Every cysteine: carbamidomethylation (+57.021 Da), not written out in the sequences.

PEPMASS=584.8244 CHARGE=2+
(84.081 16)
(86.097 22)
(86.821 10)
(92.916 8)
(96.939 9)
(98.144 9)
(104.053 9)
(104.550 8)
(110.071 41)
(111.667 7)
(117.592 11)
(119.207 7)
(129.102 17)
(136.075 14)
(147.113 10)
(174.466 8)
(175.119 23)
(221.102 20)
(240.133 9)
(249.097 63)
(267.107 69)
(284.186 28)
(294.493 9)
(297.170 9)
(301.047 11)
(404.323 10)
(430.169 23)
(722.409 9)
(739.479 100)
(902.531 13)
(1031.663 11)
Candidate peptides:
1. EHYPAAVLIR [90%]
PTMs: none | Calculated monoisotopic mass: 1167.6400 Da | Mass error: -5.0 ppm | Intensity explained: 62% | Backbone bonds with an ion: 3 of 9 | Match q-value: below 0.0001 | Source protein: Putative 3-methyladenine DNA glycosylase (NITMOv2_0567, A0A0K2G7S1) | Species: Nitrospira moscoviensis | Measured neutral mass: 1167.634 Da
Explained peaks:
- imm. L/I, 86.097
- imm. H, 110.071
- imm. Y, 136.075
- y1, 175.119
- int. PAA, 240.133
- b2-H2O, 249.097
- b2, 267.107
- b3, 430.169
- y7, 739.479
- y8, 902.531

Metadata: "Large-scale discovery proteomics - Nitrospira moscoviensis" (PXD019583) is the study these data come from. Sample source (organism): Nitrospira moscoviensis. Sample details: run type: fraction series; strain: M-1; genome: NZ_CP011801.1; material: cells; medium: NOB mineral salts medium with nitrite; setting: membrane bioreactor, steady state; extract: soluble protein fraction, high pH reversed-phase fractionated; fraction: high pH fraction 8. Protease used: trypsin. The instrument was Q Exactive.